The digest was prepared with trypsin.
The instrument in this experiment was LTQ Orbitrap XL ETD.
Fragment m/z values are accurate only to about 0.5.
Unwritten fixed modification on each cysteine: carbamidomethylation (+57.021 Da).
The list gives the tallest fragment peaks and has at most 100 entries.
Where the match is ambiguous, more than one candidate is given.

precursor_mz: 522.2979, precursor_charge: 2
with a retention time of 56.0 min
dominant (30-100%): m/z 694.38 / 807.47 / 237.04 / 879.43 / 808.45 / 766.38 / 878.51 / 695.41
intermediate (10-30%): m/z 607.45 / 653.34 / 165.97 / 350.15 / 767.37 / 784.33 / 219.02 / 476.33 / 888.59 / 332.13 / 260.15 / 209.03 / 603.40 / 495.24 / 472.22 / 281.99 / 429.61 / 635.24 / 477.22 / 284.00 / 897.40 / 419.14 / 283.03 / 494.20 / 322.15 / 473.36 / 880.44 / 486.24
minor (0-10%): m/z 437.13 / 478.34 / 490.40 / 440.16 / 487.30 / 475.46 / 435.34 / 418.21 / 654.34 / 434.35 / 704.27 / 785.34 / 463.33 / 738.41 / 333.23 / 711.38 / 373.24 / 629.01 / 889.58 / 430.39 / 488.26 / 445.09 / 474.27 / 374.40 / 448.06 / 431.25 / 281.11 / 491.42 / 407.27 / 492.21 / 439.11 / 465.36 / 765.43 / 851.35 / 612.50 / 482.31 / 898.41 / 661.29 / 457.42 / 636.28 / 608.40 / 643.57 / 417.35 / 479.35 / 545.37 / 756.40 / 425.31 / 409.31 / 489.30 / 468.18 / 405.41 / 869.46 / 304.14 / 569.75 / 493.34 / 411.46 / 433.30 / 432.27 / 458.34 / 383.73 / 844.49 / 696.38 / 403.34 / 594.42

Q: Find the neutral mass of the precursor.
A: The m/z less the proton mass (1.00728), all multiplied by 2, is 1042.581 Da.

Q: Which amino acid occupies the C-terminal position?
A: K, lysine.

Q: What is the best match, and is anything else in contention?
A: (+27.99)-HALSSFLLK - high, 85%

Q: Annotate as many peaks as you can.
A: {"b1": 165.97, "a2": 209.03, "b2-H2O": 219.02, "b2": 237.04, "y2": 260.15, "a3": 322.15, "b3-H2O": 332.13, "b3": 350.15, "y3": 373.24, "b4-H2O": 419.14, "b4": 437.13, "y5": 607.45, "y5 13C": 608.40, "b6-H2O": 653.34, "b6-H2O 13C": 654.34, "y6": 694.38, "y6 13C": 695.41, "a7": 756.40, "b7-H2O": 766.38, "b7-H2O 13C": 767.37, "b7": 784.33, "b7 13C": 785.34, "y7": 807.47, "y7 13C": 808.45, "y8": 878.51, "b8-H2O": 879.43, "b8-H2O 13C": 880.44, "b8": 897.40, "b8 13C": 898.41}

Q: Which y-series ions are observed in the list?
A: y2, y3, y5, y6, y7 and y8.

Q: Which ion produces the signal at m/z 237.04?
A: The ion observed at m/z 237.04 is b2. It represents the first 2 residues (HA), charge 1+.